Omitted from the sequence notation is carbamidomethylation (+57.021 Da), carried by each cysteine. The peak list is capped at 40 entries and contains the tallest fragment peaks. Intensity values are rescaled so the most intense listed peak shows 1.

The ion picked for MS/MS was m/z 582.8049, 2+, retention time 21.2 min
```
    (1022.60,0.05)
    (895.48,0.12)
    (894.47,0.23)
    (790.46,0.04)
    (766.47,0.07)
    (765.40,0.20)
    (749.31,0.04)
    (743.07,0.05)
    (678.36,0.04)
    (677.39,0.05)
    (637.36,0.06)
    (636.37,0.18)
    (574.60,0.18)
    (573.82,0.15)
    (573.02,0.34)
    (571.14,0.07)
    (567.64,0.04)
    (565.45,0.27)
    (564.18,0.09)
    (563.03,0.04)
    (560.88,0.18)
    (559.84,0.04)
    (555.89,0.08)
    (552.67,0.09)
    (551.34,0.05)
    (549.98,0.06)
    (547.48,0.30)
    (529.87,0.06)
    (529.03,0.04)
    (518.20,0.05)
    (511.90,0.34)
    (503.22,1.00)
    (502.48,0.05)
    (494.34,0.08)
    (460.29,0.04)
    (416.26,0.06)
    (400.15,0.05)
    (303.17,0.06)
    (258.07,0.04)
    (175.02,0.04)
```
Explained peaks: none made
Candidate peptides: unknown
Observed mass: 1163.595 Da

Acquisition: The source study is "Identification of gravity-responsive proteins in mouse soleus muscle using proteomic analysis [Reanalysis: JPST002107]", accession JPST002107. The sample comes from Mus musculus. Digestion was done with trypsin. MS/MS on LTQ Orbitrap Elite, fragmentation by CID. Fragment tolerance: 0.5 m/z.